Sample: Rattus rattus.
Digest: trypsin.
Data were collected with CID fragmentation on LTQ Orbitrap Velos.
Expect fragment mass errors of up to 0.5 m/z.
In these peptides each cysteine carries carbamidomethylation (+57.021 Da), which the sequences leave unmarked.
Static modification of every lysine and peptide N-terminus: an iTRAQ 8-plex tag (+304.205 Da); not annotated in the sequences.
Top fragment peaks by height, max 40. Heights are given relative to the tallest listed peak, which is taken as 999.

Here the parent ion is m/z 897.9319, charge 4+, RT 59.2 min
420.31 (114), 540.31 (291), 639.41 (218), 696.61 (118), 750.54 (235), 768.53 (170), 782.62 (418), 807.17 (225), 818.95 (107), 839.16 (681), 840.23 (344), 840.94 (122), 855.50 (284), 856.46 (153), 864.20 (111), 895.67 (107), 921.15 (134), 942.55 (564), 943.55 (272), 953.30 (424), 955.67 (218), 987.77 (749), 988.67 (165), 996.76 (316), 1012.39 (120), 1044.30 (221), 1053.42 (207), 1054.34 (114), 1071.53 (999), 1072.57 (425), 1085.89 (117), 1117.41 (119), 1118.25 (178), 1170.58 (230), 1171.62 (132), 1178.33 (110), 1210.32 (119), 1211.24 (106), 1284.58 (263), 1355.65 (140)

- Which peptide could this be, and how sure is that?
  #1 DLAM[Oxidation]M[Oxidation]IHDQGDLIDSIEANVESSEVHVER - firm, 99%

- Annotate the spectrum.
  1071.53 y9 | 987.77 b15-H2O^2 | 839.16 b12^2 | 942.55 y8 | 1072.57 y9+i | 953.30 b14^2 | 782.62 b11^2 | 996.76 b15^2 | 540.31 y4 | 855.50 y7 | 943.55 y8+i | 1284.58 y11 | 1170.58 y10 | 639.41 y5 | 1053.42 b16^2 or y9-H2O | 768.53 y6 | 856.46 y7+i | 1355.65 y12 | 1171.62 y10+i | 1210.32 b19^2 | 1117.41 b17^2 | 696.61 b9^2 | 420.31 b1 | 895.67 b13^2

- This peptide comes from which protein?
  Syntaxin-12 (Stx12, G3V7P1, Rattus norvegicus), residues 204 to 232.